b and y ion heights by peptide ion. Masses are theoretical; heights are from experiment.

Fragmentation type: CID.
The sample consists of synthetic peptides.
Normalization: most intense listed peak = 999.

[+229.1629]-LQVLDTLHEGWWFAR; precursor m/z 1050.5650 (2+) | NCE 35
343.254 110 b1
393.224 20 y3
471.313 320 b2
544.757 30 y8++
570.381 220 b3
575.345 20 b8++
579.304 90 y4
639.866 40 b9++
668.377 90 b10++
683.465 210 b4
709.336 30 y11++
761.417 70 b11++
765.383 50 y5
798.492 969 b5
815.412 30 y13++
822.405 639 y6
854.456 100 b12++
879.442 100 y14++
899.540 220 b6
927.991 70 b13++
951.447 290 y7
963.509 130 b14++
1012.624 230 b7
1088.506 380 y8
1149.683 170 b8
1201.590 140 y9
1278.725 240 b9
1302.638 999 y10
1335.747 30 b10
1417.665 310 y11
1521.826 40 b11
1530.749 260 y12
1629.817 160 y13
1707.906 30 b12
1757.876 90 y14
1854.974 10 b13
1926.011 80 b14

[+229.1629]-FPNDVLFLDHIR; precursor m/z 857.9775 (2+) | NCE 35
288.203 33 y2
377.239 466 b1
425.262 816 y3
457.266 33 y7++
506.801 17 y8++
540.289 50 y4
588.334 33 b3
653.373 67 y5
669.862 67 y11++
703.361 932 b4
714.380 150 b10++
770.922 83 b11++
800.441 133 y6
802.430 133 b5
913.525 150 y7
915.514 166 b6
1012.594 849 y8
1062.582 100 b7
1127.621 50 y9
1175.666 83 b8
1241.664 33 y10
1290.693 999 b9
1338.716 882 y11
1427.752 33 b10
1540.836 67 b11

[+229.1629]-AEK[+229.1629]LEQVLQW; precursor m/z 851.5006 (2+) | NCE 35
301.207 20 b1
333.156 10 y2
430.250 30 b2
446.240 10 y3
515.321 140 b5++
545.308 20 y4
579.350 440 b6++
628.884 549 b7++
673.367 10 y5
685.426 889 b8++
749.456 999 b9++
787.508 40 b3
900.592 40 b4
1029.635 80 b5
1157.693 70 b6
1256.761 110 b7
1272.751 20 y8
1369.846 130 b8
1401.794 10 y9

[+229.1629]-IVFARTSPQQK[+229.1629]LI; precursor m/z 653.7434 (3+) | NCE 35
343.254 250 b1
408.768 140 b5++
442.323 170 b2
459.292 60 b6++
478.311 140 y6++
502.808 70 b7++
521.827 30 y7++
572.350 220 y8++
589.391 150 b3
602.444 120 y3
660.428 80 b4
679.393 90 b10++
685.919 110 y10++
730.502 120 y4
759.454 410 y11++
808.988 999 y12++
816.529 20 b5
858.022 40 b11++
858.561 50 y5
917.577 30 b6
955.614 210 y6
1004.609 50 b7
1042.646 60 y7
1101.662 10 b8
1143.693 60 y8
1229.720 10 b9
1357.779 10 b10

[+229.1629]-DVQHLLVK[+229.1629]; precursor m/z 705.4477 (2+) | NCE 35
345.197 480 b1
355.195 70 b4++
376.276 969 y1
411.737 80 b5++
419.789 80 y5++
444.266 260 b2
468.279 50 b6++
475.344 839 y2
533.353 30 y7++
572.324 699 b3
588.428 999 y3
701.512 90 y4
709.383 240 b4
822.467 719 b5
838.571 619 y5
935.551 589 b6
966.630 260 y6
1034.620 809 b7
1065.698 290 y7

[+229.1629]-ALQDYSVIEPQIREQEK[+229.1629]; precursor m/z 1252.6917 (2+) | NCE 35
376.276 66 y1
414.291 105 b2
505.318 26 y2
542.350 158 b3
628.862 145 y8++
633.377 79 y3
657.377 999 b4
762.419 79 y4
799.459 26 y11++
820.440 223 b5
907.472 342 b6
918.521 118 y5
1006.541 421 b7
1031.605 66 y6
1102.592 210 y16++
1119.625 513 b8
1159.663 26 y7
1256.716 802 y8
1345.720 26 b10
1385.759 250 y9
1473.779 79 b11
1498.843 223 y10
1586.863 26 b12
1597.911 79 y11
1684.943 118 y12
1742.964 26 b13
1848.006 302 y13
1872.006 39 b14
1963.033 39 y14

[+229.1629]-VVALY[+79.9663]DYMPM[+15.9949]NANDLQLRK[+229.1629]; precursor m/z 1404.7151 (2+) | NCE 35
428.307 140 b2
499.344 250 b3
532.377 50 y2
612.428 210 b4
645.461 70 y3
772.924 10 y11++
773.519 100 y4
838.445 10 y12++
855.458 140 b5
886.604 809 y5
919.976 30 y13++
970.485 999 b6
977.490 40 y14++
1001.630 130 y6
1099.005 50 y15++
1115.673 170 y7
1133.548 559 b7
1155.547 60 y16++
1186.711 230 y8
1191.065 130 y17++
1217.081 729 b18++
1240.599 140 y18++
1264.589 969 b8
1300.753 240 y9
1361.641 60 b9
1447.789 20 y10
1508.677 60 b10
1544.842 679 y11
1622.720 50 b11
1675.882 150 y12
1693.757 40 b12
1807.800 40 b13
1838.945 480 y13
1922.827 190 b14
1953.972 60 y14

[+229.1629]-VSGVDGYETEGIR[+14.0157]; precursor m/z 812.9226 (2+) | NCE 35
329.239 80 b1
359.240 90 y3
359.690 10 y6++
416.271 50 b2
473.292 90 b3
572.361 90 b4
589.330 160 y5
687.387 909 b5
718.373 40 y6
744.409 80 b6
881.436 30 y7
907.472 110 b7
938.458 999 y8
1036.515 200 b8
1053.485 140 y9
1137.562 30 b9
1152.553 50 y10
1209.575 100 y11
1266.605 160 b10
1296.607 380 y12
1323.627 110 b11
1436.711 100 b12

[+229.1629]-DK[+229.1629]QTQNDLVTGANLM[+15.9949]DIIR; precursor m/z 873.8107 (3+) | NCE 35
345.197 55 b1
401.287 55 y3
415.760 14 b3++
466.284 14 b4++
516.314 27 y4
530.314 55 b5++
587.335 68 b6++
644.849 999 b7++
663.349 27 y5
701.391 534 b8++
750.925 438 b9++
776.433 27 y6
801.449 164 b10++
829.959 96 b11++
830.514 55 b3
890.476 41 y7
922.499 55 b13++
959.489 14 y17++
961.514 41 y8
979.041 41 b14++
1018.535 137 y9
1059.620 14 b5
1110.073 82 b16++
1119.583 260 y10
1138.118 96 y18++
1166.615 27 b17++
1218.651 96 y11
1223.157 27 b18++
1288.690 14 b7
1331.735 96 y12
1401.774 14 b8
1500.842 27 b9

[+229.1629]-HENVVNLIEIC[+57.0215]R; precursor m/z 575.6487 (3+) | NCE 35
175.119 30 y1
248.639 30 b2++
305.661 210 b3++
335.150 100 y2
355.195 709 b4++
367.229 20 b1
402.226 30 y6++
404.729 20 b5++
448.234 370 y3
459.247 100 y7++
461.751 999 b6++
496.272 30 b2
508.781 120 y8++
518.293 50 b7++
558.316 30 y9++
577.276 20 y4
610.315 50 b3
639.356 290 b9++
690.360 779 y5
695.898 90 b10++
709.383 200 b4
775.914 40 b11++
803.444 170 y6
808.451 190 b5
917.487 450 y7
922.494 40 b6
1016.556 60 y8
1035.578 40 b7

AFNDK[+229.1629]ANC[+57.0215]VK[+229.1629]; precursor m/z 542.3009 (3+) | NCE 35
219.113 39 b2
318.191 117 y3++
333.156 39 b3
375.212 246 y4++
376.276 999 y1
403.224 130 b5++
410.731 104 y5++
438.742 221 b6++
448.183 78 b4
475.344 753 y2
495.764 285 b7++
575.779 234 b8++
589.360 156 y6++
625.313 246 b9++
635.375 519 y3
646.873 234 y7++
703.895 130 y8++
749.418 260 y4
805.441 104 b5
820.455 117 y5
876.478 117 b6
990.521 26 b7